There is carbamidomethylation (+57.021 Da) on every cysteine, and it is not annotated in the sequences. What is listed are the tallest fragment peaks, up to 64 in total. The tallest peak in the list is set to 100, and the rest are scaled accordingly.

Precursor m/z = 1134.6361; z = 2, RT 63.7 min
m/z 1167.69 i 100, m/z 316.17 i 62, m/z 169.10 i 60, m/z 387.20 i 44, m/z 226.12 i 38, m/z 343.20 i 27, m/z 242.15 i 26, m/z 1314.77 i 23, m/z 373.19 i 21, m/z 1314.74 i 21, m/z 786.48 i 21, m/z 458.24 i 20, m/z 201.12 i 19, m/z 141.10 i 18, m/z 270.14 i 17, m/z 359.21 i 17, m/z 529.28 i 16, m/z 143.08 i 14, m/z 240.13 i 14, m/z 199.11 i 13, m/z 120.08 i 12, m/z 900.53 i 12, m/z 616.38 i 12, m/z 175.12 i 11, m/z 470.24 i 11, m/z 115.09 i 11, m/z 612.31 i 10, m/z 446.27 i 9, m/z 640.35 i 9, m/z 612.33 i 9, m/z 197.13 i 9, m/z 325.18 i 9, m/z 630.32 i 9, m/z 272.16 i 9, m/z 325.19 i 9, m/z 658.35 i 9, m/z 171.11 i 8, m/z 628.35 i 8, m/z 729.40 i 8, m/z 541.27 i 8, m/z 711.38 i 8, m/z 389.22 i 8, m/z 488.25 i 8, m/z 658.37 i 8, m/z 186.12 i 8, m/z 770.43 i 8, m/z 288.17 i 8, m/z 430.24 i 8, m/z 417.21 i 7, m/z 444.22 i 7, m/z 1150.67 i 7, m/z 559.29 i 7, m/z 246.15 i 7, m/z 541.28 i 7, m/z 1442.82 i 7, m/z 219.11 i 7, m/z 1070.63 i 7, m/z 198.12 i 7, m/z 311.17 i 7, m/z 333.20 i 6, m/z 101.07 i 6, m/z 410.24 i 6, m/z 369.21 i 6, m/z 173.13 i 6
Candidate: AAVTPAFAPQFPGLNGLGLSIAR (low, 50%) / AAVTPAFAPQFPGLNGLGLSLAR (low, 50%)
Mass alone cannot separate the I and L versions.
Fragment annotation, taking the likeliest candidate:
1167.69,y12
316.17,int PAF
387.20,int PAFA
343.20,b4
242.15,b3
373.19,int PQF
1314.74,y13
786.48,y8
270.14,int TPA
143.08,b2
120.08,immonium F
900.53,y9
616.38,y6
175.12,y1
470.24,int PQFP
115.09,a2
612.31,int PAFAPQ
446.27,y4
640.35,b7-H2O
272.16,int AVT
325.19,b4-H2O
658.35,b7
729.40,b8
711.38,b8-H2O
770.43,y15++
417.21,int TPAF
444.22,int FAPQ
1150.67,y12-NH3
246.15,y2
1442.82,y14
1070.63,y11
101.07,immonium Q
369.21,int AVTP

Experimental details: Organism(s): Vitis vinifera. Apoplastic fluid from vacuum-infiltrated leaves; proteins precipitated with ammonium acetate in methanol, separated by 1D gel into two fractions, in-gel trypsin digestion; nanoLC425 Eksigent coupled to a TripleTOF 6600, search against NCBI Vitis vinifera. Protein cleavage by trypsin. Instrument of acquisition: TripleTOF 6600.